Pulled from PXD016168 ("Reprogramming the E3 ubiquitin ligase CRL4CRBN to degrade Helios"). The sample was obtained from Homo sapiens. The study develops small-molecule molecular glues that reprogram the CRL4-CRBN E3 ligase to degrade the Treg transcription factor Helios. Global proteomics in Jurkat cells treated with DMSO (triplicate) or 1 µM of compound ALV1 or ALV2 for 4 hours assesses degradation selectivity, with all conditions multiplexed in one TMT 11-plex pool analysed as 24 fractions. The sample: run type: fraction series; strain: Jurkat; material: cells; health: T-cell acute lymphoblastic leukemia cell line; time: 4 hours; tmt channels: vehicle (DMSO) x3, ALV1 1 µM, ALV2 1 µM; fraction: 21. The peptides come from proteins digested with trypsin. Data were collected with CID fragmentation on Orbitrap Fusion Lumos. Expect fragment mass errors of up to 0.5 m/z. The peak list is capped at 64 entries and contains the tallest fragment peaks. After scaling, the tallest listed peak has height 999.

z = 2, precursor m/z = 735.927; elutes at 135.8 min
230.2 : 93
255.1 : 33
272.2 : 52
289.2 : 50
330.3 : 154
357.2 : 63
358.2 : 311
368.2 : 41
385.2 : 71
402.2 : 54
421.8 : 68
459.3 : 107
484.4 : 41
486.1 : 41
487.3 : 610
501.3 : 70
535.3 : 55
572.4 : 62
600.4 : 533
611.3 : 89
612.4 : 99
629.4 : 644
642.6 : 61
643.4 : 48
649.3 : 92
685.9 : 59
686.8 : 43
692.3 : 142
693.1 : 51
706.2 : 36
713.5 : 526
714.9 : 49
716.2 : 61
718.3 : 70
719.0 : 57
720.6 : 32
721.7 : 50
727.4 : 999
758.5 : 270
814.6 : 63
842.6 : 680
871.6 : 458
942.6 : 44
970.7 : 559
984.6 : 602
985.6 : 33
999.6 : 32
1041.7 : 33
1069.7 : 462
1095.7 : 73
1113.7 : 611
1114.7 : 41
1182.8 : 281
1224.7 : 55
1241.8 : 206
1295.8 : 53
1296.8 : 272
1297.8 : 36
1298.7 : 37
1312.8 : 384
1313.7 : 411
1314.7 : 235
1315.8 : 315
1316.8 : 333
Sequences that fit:
1) (tmt)-QEILEQVLNR (99%)
Theoretical neutral mass: 1469.8405 Da; Explained intensity: 73%; Source protein: Fanconi anemia group I protein (FANCI, Q9NVI1); Organism: Homo sapiens; Order not fixed by the main ion series: none
Explained peaks:
230.2 : 93 = unassigned
255.1 : 33 = unassigned
272.2 : 52 = y2-NH3
289.2 : 50 = y2
330.3 : 154 = a1
357.2 : 63 = unassigned
358.2 : 311 = b1
368.2 : 41 = unassigned
385.2 : 71 = y3-NH3
402.2 : 54 = y3
421.8 : 68 = unassigned
459.3 : 107 = a2
484.4 : 41 = y4-NH3
486.1 : 41 = unassigned
487.3 : 610 = b2
501.3 : 70 = y4
535.3 : 55 = unassigned
572.4 : 62 = a3
600.4 : 533 = b3
611.3 : 89 = y5-H2O
612.4 : 99 = y5-NH3
629.4 : 644 = y5
642.6 : 61 = unassigned
643.4 : 48 = unassigned
649.3 : 92 = unassigned
685.9 : 59 = unassigned
686.8 : 43 = unassigned
692.3 : 142 = unassigned
693.1 : 51 = unassigned
706.2 : 36 = unassigned
713.5 : 526 = b4
714.9 : 49 = unassigned
716.2 : 61 = unassigned
718.3 : 70 = unassigned
719.0 : 57 = unassigned
720.6 : 32 = unassigned
721.7 : 50 = unassigned
727.4 : 999 = parent-H2O++
758.5 : 270 = y6
814.6 : 63 = a5
842.6 : 680 = b5
871.6 : 458 = y7
942.6 : 44 = unassigned
970.7 : 559 = b6
984.6 : 602 = y8
985.6 : 33 = y8 M+1
999.6 : 32 = unassigned
1041.7 : 33 = a7
1069.7 : 462 = b7
1095.7 : 73 = y9-H2O
1113.7 : 611 = y9
1114.7 : 41 = y9 M+1
1182.8 : 281 = b8
1224.7 : 55 = unassigned
1241.8 : 206 = unassigned
1295.8 : 53 = unassigned
1296.8 : 272 = b9
1297.8 : 36 = b9 M+1
1298.7 : 37 = unassigned
1312.8 : 384 = unassigned
1313.7 : 411 = unassigned
1314.7 : 235 = unassigned
1315.8 : 315 = unassigned
1316.8 : 333 = unassigned